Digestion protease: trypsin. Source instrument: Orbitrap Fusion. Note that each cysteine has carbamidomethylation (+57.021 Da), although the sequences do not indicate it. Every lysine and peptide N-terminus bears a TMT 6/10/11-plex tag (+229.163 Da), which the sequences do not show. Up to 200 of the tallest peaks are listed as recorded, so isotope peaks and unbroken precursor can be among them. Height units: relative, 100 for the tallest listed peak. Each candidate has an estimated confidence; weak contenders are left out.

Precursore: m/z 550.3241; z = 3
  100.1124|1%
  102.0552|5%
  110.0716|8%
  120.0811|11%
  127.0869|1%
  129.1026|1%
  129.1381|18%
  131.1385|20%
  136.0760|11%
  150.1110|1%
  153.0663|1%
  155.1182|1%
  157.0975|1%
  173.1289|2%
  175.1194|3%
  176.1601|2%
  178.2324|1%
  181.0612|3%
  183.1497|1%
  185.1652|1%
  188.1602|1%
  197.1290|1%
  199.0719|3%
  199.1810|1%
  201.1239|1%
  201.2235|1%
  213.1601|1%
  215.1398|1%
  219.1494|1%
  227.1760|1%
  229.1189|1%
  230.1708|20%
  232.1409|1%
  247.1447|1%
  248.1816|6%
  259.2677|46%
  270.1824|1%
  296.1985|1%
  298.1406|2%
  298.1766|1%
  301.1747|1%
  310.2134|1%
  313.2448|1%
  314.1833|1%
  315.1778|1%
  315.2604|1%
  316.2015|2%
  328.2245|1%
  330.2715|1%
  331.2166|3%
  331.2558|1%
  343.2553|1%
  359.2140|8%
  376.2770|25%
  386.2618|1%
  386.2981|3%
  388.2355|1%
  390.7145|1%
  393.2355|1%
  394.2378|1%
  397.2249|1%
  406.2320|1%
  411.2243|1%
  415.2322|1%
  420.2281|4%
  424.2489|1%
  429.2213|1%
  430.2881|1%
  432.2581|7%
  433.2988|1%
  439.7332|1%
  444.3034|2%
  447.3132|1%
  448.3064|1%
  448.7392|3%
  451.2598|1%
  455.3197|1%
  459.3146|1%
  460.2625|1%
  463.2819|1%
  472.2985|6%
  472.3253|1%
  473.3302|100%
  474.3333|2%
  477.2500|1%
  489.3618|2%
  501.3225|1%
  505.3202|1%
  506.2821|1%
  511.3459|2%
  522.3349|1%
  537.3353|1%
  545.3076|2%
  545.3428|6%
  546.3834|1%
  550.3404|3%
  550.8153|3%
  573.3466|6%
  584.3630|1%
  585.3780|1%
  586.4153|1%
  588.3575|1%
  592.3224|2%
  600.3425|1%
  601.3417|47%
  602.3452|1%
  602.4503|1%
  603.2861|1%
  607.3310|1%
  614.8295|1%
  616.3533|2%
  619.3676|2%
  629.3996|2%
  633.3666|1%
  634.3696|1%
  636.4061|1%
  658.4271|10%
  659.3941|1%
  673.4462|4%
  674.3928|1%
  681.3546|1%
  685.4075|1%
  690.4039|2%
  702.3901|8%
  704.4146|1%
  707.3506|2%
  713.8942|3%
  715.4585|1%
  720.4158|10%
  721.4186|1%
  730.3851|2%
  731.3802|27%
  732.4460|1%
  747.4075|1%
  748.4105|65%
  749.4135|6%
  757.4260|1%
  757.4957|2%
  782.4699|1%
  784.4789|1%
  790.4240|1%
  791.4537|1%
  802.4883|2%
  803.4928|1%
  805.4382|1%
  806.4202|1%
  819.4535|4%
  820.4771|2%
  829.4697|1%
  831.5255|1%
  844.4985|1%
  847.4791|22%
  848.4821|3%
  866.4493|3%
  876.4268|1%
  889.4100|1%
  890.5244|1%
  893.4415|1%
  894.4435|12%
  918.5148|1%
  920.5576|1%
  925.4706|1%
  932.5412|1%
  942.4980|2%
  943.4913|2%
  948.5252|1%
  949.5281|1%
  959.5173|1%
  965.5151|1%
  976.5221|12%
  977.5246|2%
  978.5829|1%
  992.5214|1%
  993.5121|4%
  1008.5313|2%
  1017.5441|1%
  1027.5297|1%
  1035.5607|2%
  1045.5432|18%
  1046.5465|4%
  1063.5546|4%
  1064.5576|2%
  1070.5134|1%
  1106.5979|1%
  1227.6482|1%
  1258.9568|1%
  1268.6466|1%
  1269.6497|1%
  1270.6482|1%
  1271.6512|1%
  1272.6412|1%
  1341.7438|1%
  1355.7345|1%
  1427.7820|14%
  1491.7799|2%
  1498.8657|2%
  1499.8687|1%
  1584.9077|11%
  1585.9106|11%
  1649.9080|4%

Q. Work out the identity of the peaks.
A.
102.0552  immonium E
120.0811  immonium F
129.1381  reporter ion
131.1385  reporter ion
173.1289  SL-CO internal
201.1239  SL internal
219.1494  FV-CO internal
229.1189  VE internal
230.1708  whole tag
247.1447  FV internal
298.1766  SLP internal
328.2245  y4-H2O++
331.2166  a1
359.2140  b1
376.2770  y1
393.2355  y5-NH3++
444.3034  a2
455.3197  y2-H2O
472.2985  b2
473.3302  y2
474.3333  y2 13C
573.3466  a3
586.4153  y3
601.3417  b3
602.3452  b3 13C
673.4462  y4
720.4158  a4
721.4186  a4 13C
748.4105  b4
749.4135  b4 13C
784.4789  y5-H2O
802.4883  y5
803.4928  y5 13C
829.4697  b5-H2O
847.4791  b5
848.4821  b5 13C
948.5252  a6
949.5281  a6 13C
976.5221  b6
977.5246  b6 13C
1035.5607  a7
1045.5432  b7-H2O
1046.5465  b7-H2O 13C
1063.5546  b7
1064.5576  b7 13C

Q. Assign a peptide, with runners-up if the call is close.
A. EIEFVESLPK (99%)
Probably mixed in: TVDADYVLITVGR (3+), giving y1 175.1194, y2 232.1409, b2 430.2881, y4 432.2581, y5 545.3428, b4 616.3533, y6 658.4271, b5 731.3802, y7 757.4957, b6 894.4435, y8 920.5576, b7 993.5121, b8 1106.5979